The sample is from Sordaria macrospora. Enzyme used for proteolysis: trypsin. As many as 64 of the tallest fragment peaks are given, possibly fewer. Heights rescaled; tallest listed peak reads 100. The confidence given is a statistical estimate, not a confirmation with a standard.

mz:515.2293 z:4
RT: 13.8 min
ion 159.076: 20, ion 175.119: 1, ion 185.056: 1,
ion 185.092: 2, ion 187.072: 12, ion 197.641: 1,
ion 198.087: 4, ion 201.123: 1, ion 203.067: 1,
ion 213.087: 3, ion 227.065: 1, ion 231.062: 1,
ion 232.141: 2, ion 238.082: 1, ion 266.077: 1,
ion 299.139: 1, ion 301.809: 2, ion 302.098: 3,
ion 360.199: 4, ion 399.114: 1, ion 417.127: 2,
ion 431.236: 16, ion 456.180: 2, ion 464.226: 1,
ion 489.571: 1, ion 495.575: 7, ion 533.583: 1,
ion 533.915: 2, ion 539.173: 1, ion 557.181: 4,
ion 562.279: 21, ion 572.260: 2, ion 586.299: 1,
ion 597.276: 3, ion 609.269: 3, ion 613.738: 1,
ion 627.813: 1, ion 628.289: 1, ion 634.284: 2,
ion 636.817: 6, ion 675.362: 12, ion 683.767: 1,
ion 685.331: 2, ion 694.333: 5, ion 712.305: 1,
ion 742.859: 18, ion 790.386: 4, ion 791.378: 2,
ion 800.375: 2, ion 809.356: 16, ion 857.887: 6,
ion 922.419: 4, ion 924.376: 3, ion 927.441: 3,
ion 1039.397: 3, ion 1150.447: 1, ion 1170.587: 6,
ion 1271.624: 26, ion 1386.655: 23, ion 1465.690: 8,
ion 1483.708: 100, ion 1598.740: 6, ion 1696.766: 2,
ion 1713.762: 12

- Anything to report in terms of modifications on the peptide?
  The answer is no.

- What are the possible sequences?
  GTGEDDPDTSRHDIMAQGR, near certain

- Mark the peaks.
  {"159.076": "b2", "175.119": "y1", "185.092": "internal DP-CO", "187.072": "internal GE", "198.087": "b3-H2O", "203.067": "internal DD-CO", "213.087": "internal DP", "231.062": "internal DD", "232.141": "y2", "302.098": "internal GED", "360.199": "y3", "417.127": "internal GEDD", "431.236": "y4", "464.226": "y8²⁺", "533.583": "y14³⁺", "533.915": "y14³⁺ iso1", "557.181": "b6-H2O", "562.279": "y5", "675.362": "y6", "683.767": "b13-NH3²⁺", "790.386": "y7", "927.441": "y8", "1170.587": "y10", "1271.624": "y11", "1386.655": "y12", "1465.690": "y13-H2O", "1483.708": "y13", "1598.740": "y14", "1713.762": "y15"}